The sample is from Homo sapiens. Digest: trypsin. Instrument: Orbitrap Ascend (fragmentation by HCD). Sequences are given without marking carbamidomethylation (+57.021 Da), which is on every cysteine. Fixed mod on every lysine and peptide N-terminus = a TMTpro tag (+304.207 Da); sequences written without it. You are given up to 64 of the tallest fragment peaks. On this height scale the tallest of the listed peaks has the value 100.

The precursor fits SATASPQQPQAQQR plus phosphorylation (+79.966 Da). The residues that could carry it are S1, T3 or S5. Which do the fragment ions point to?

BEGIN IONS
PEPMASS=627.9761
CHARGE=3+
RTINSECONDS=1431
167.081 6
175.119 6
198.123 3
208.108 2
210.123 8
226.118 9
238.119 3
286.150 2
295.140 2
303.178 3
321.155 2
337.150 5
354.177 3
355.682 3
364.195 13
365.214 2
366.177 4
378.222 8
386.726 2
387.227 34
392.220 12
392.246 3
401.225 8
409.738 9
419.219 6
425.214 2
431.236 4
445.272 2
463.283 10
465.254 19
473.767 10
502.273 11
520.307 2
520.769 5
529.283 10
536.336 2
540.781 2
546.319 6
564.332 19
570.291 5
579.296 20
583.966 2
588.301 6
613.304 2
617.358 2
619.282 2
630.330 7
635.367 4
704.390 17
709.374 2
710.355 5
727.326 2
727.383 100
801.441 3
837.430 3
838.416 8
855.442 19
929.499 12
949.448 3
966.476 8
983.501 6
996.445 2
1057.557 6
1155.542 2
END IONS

A fit to b3 at 564.332 and b4 at 635.367 is obtained with S5 and not with T3. The assignment to S5 agrees with b2 at 463.283, b3 at 564.332 and b4 at 635.367, while the assignment to S1 does not. The site is S5, that is, SATAS(+79.97)PQQPQAQQR.

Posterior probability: 99%
Annotation: 175.12 y1, 198.12 internal PQ-CO, 226.12 internal PQ, 286.15 y2-NH3, 303.18 y2, 354.18 internal PQQ, 355.68 y6-NH3 2+, 364.20 y6 2+, 392.25 b1, 425.21 internal QPQA, 431.24 y3, 445.27 b2-H2O, 463.28 b2, 502.27 y4, 536.34 a3, 540.78 y9 2+, 546.32 b3-H2O, 564.33 b3, 613.30 y5-NH3, 617.36 b4-H2O, 630.33 y5, 635.37 b4, 704.39 b5-H3PO4, 710.36 y6-NH3, 727.38 y6, 801.44 b6-H3PO4, 838.42 y7-NH3, 855.44 y7, 929.50 b7-H3PO4, 966.48 y8-NH3, 983.50 y8, 1057.56 b8-H3PO4, 1155.54 b8